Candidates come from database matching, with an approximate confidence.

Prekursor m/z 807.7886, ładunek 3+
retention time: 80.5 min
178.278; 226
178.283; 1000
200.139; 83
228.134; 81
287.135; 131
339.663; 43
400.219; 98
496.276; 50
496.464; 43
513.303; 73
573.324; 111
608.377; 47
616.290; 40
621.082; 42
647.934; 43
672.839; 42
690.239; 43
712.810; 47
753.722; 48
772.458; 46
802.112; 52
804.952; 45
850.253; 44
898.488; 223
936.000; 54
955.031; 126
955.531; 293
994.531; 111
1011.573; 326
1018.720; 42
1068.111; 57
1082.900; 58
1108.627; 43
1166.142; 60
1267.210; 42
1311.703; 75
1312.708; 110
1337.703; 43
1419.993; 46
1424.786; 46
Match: TANILLNGSLIGFIGQVHPSLEK 90%
Mods: none
Chemical formula: C110H181N29O32
Error: +0.5 ppm
Backbone bonds with an ion: 8 of 22
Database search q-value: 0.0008
Species: Bacillus subtilis
Observed mass: 2420.344 Da
Order not shown by the fragments: T1-N3, N7-L10, G12-I14, G15-H18, P19-K23
Fragment assignments:
  287.135 b3
  400.219 b4
  496.276 b5-NH3
  513.303 b5
  573.324 y5
  608.377 b6-H2O
  802.112 prec-NH3 3+
  898.488 y17 2+
  955.031 y18 2+
  994.531 y9
  1011.573 y19 2+
  1068.111 y20 2+
  1311.703 y12
  1312.708 y12 M+1
  1424.786 y13

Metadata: Biological source: Bacillus subtilis subsp. subtilis str. 168. The sample: strain: 168; material: cells, soluble proteome; treatment: in-cell crosslinking with DSSO; extract: crosslinked peptides enriched by cation exchange and size exclusion chromatography. Proteolysis was carried out with trypsin. Data acquired on Orbitrap Fusion Lumos.